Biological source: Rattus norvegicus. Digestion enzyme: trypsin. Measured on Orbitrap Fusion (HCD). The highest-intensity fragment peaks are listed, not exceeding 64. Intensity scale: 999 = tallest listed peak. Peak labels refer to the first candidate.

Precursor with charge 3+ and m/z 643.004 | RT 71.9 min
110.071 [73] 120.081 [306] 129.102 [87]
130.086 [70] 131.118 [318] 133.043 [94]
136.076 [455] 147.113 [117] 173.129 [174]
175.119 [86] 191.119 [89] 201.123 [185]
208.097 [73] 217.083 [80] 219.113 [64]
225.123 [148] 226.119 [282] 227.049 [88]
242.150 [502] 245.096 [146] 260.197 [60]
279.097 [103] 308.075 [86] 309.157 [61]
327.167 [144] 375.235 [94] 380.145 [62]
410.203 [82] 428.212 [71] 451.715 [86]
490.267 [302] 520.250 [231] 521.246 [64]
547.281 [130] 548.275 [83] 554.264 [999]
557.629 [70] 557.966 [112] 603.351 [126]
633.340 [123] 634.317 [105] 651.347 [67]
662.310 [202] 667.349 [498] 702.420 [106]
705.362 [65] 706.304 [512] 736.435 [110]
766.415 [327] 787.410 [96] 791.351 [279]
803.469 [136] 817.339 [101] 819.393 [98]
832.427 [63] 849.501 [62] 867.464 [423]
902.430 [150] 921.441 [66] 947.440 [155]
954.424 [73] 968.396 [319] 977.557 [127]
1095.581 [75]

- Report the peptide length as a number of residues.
  It contains 16 residues.

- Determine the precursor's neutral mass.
  1925.990 Da, which is the difference m/z − 1.00728 multiplied by 3.

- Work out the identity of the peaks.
  147.113,y1
554.264,y4
667.349,y5
766.415,y6
867.464,y7
1095.581,y9
242.150,b2
832.427,b7
947.440,b8
129.102,y1-H2O
130.086,y1-NH3
490.267,y4-CH4SO
603.351,y5-CH4SO
702.420,y6-CH4SO
803.469,y7-CH4SO
225.123,b2-NH3
651.347,b6-H2O
309.157,int PQT-H2O
327.167,int PQT
380.145,int TYD
428.212,int PQTT
521.246,int LPM[+15.9949]Y
706.304,int PQTTYD
136.076,imm(Y)

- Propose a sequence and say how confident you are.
  #1 LQPQTTYDITVLPM[+15.9949]YK - very strong

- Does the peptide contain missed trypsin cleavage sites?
  No site was missed.

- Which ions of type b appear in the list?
  b2, b7 and b8.

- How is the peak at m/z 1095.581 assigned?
  mz=1095.581; ion=y9; description=the last 9 residues (DITVLPMYK), charge 1+